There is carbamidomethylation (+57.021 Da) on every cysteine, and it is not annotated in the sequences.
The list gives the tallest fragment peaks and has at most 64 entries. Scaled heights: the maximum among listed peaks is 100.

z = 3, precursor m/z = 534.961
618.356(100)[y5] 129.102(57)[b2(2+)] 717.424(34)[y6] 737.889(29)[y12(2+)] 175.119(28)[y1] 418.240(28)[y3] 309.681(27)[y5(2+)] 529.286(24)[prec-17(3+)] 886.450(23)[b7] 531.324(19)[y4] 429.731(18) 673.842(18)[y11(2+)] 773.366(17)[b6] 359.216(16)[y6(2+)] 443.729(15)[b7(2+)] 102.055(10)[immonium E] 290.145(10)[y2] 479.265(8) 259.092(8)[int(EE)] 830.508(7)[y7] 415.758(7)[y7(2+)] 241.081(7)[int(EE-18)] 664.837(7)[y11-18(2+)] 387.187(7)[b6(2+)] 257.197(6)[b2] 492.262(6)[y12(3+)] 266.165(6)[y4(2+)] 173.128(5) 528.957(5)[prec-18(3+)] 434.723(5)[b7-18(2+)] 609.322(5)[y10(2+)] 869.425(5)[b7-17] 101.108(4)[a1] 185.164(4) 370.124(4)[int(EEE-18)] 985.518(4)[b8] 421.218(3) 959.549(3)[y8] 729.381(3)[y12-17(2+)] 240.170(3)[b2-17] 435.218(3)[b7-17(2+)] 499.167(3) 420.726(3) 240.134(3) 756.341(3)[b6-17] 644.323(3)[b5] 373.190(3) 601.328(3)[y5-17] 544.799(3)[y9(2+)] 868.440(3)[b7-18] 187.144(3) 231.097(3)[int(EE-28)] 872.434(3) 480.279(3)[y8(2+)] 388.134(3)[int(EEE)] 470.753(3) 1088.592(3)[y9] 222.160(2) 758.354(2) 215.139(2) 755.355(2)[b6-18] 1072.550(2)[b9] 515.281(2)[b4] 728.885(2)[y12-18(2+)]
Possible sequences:
  KKEEEELVSLKDR - 0.99
Modified residues: none; Calculated monoisotopic mass: 1601.8625 Da; Backbone bonds with an ion: 12 of 12; Source protein: Troponin T, cardiac muscle (TNNT2, P45379); Residues the ladder does not order: none

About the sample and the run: This one is from Homo sapiens. Sample conditions: method: strong cation exchange fractionation; extract: strong cation exchange peptide fraction; fraction: SCX fraction 5. The digest was prepared with trypsin. Which fragmentation method? HCD.